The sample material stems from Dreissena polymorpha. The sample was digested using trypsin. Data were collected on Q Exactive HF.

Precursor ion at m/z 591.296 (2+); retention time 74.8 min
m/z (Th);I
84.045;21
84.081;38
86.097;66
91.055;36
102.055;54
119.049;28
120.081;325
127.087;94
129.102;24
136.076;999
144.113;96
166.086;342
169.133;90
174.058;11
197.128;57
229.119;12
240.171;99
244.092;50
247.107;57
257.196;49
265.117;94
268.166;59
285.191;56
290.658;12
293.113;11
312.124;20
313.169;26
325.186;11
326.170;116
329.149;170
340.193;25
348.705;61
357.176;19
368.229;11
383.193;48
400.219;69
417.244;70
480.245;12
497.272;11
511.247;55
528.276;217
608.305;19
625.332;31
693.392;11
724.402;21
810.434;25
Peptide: K[Carbamyl]IDQPVEYF
How sure: about even, 50%
Next best: [Carbamyl]-KIDQPVEYF, about even, 40%
Same sequence; the site is what is uncertain.
Protein's organism: Dreissena polymorpha
Interpreted peaks for the first candidate:
E-H2O immonium: 84.045
L/I immonium: 86.097
E immonium: 102.055
F immonium: 120.081
Y immonium: 136.076
a1: 144.113
y1: 166.086
internal PV-CO: 169.133
internal PV: 197.128
internal ID: 229.119
internal DQ: 244.092
a2: 257.196
internal EY-CO: 265.117
b2-NH3: 268.166
b2: 285.191
internal EY: 293.113
b5++: 313.169
internal QPV: 325.186
internal PVE: 326.170
y2: 329.149
internal IDQ: 357.176
b3-NH3: 383.193
b3: 400.219
b4-NH3: 511.247
b4: 528.276
b5-NH3: 608.305
b5: 625.332
b6: 724.402